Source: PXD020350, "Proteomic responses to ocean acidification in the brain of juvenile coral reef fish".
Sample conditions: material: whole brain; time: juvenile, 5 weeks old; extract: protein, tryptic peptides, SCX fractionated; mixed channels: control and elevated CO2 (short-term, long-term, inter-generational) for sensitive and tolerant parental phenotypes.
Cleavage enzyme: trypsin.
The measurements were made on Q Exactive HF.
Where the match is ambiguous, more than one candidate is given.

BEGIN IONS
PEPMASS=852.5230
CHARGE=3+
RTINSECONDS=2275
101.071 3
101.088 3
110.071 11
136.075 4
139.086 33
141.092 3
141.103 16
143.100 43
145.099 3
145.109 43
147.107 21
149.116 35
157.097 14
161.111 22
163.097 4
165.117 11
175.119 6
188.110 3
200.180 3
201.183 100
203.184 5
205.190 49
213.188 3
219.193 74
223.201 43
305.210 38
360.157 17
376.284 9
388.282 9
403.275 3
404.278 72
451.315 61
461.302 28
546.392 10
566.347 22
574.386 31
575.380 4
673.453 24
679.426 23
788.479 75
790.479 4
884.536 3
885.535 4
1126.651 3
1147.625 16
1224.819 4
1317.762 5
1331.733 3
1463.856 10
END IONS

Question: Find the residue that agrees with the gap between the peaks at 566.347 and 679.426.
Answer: They sit 113.079 apart, and that matches leucine or isoleucine (L/I) (residue mass 113.084).

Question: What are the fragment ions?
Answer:
- 305.210: whole tag
- 360.157: int. DPF
- 376.284: a1
- 404.278: b1
- 451.315: y1
- 461.302: b2
- 546.392: a3
- 566.347: y2
- 574.386: b3
- 673.453: b4
- 679.426: y3
- 788.479: b5
- 884.536: y10++
- 885.535: b6
- 1147.625: b8
- 1224.819: y5
- 1331.733: b10

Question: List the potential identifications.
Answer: [iTRAQ8plex]-VGIVDPFDLALK[iTRAQ8plex]LDK[iTRAQ8plex]
How sure: very strong